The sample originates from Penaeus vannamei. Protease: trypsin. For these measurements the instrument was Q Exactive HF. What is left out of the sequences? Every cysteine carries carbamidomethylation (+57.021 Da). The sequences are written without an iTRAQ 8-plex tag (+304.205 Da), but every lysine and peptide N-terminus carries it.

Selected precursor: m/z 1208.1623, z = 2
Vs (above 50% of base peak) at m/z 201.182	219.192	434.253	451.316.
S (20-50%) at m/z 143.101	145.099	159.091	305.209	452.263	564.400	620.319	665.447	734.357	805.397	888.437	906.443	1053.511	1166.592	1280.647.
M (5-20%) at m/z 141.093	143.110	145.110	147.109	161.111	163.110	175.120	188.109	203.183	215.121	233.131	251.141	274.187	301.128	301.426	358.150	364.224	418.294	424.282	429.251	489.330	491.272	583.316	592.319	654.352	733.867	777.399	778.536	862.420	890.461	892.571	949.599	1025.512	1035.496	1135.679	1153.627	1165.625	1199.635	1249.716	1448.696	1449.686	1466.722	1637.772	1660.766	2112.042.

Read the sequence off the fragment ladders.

Neutral mass 2414.310 Da (precursor m/z 1208.1623, 2+).

y series from the C-terminal end, starting value H2O + H+ (19.018):
y1 451.316: +432.298 = K(+304.21)
y2 564.400: +113.084 = L/I
y3 665.447: +101.047 = T
y4 778.536: +113.089 = L/I
y5 892.571: +114.035 = N
y6 949.599: +57.028 = G
y7 1135.679: +186.080 = W
y8 1249.716: +114.037 = N
Gap between the last y ion and the whole peptide (MH+): 1165.60 = an unresolved gap

For the b series, read from the N-terminus and start from a proton (1.007):
b1 434.253: +433.246 = E with the terminal +304.21
b2 491.272: +57.019 = G
b3 620.319: +129.047 = E
b4 734.357: +114.038 = N
b5 805.397: +71.040 = A
b6 906.443: +101.046 = T
b7 1053.511: +147.068 = F
b8 1166.592: +113.081 = L/I
b9 1280.647: +114.055 = N
b10 1466.722: +186.075 = W
b12 1637.772: +171.050 = a mass that would fit G + N

The spectrum is assigned to EGENATFINWGNITIK, calculated mass 2414.306 Da. The ladders do not distinguish L from I.

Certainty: 99%
Assigned peaks: [(159.091, "imm W"), (301.128, "internal-NW"), (305.209, "intact tag"), (358.150, "internal-NWG"), (434.253, "b1"), (451.316, "y1"), (491.272, "b2"), (564.400, "y2"), (592.319, "a3"), (620.319, "b3"), (665.447, "y3"), (734.357, "b4"), (777.399, "a5"), (778.536, "y4"), (805.397, "b5"), (888.437, "b6-H2O"), (892.571, "y5"), (906.443, "b6"), (949.599, "y6"), (1025.512, "a7"), (1035.496, "b7-H2O"), (1053.511, "b7"), (1135.679, "y7"), (1166.592, "b8"), (1199.635, "precursor-NH3 2+"), (1249.716, "y8"), (1280.647, "b9"), (1448.696, "b10-H2O"), (1449.686, "b10-NH3"), (1466.722, "b10"), (1637.772, "b12")]